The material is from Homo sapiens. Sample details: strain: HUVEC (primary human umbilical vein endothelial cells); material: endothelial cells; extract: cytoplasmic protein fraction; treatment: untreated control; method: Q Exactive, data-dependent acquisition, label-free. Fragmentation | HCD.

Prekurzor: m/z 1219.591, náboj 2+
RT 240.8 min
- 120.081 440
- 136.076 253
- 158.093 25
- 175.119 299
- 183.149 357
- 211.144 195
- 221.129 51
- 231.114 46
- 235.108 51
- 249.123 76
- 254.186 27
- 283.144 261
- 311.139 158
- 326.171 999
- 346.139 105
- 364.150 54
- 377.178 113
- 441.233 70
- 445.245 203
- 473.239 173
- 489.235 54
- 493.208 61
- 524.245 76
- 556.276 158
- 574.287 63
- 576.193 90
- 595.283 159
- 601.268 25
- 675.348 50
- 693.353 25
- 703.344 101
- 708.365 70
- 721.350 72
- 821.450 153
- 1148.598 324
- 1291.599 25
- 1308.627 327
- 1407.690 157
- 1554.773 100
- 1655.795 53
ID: FYPLDFTFVC(cam)PTEIIAFSN(deam)R
Confidence: secure, 99%
Modified residues: carbamidomethylation on C10 and deamidation on N19
Chemical formula: C116H164N24O32S
Source protein: Peroxiredoxin-2 (PRDX2, P32119)
Position in protein: 42-61
Measured neutral mass: 2437.167 Da
Identified fragments: {"immonium F": 120.081, "immonium Y": 136.076, "y1-NH3+": 158.093, "y1+": 175.119, "int(PL-CO)": 183.149, "int(PL)": 211.144, "int(FT-CO)": 221.129, "int(FT-H2O)": 231.114, "int(FS)": 235.108, "int(FT)": 249.123, "a2+": 283.144, "b2+": 311.139, "int(PLD)": 326.171, "int(DFT-H2O)": 346.139, "int(DFT)": 364.150, "y3+": 377.178, "int(PTEI)": 441.233, "int(PLDF)": 473.239, "int(YPLD)": 489.235, "y4+": 524.245, "int(PLDFT)": 574.287, "y5+": 595.283, "y6+": 708.365, "int(PLDFTF)": 721.350, "y7+": 821.450, "y10+": 1148.598, "y11-NH3+": 1291.599, "y11+": 1308.627, "y12+": 1407.690, "y13+": 1554.773, "y14+": 1655.795}